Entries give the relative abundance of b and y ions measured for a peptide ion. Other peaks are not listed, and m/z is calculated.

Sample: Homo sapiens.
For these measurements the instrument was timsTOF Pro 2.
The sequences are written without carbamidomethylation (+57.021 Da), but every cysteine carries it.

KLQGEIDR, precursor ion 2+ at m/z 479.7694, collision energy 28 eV
242.186[228] [b2]
370.245[128] [b3]
403.230[175] [y3]
532.273[319] [y4]
556.309[203] [b5]
589.294[425] [y5]
717.353[999] [y6]
784.420[259] [b7]
830.437[269] [y7]

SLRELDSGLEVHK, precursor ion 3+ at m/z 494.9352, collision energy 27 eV
284.172[591] [y2]
357.224[695] [b3]
383.240[312] [y3]
385.214[663] [y7(2+)]
401.209[567] [b7(2+)]
442.727[895] [y8(2+)]
486.261[512] [b9(2+)]
486.267[368] [b4]
512.283[879] [y4]
550.783[871] [b10(2+)]
599.351[727] [b5]
625.367[839] [y5]
641.841[919] [y11(2+)]
682.388[312] [y6]
714.378[999] [b6]
769.420[480] [y7]
801.410[408] [b7]
858.432[376] [b8]
884.447[431] [y8]
1100.558[320] [b10]

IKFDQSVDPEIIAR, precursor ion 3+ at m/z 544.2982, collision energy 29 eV
472.324[999] [y4]
504.282[765] [b4]
601.367[396] [y5]
632.340[504] [b5]
698.420[477] [y6]
719.372[612] [b6]
933.468[441] [b8]
1159.563[882] [b10]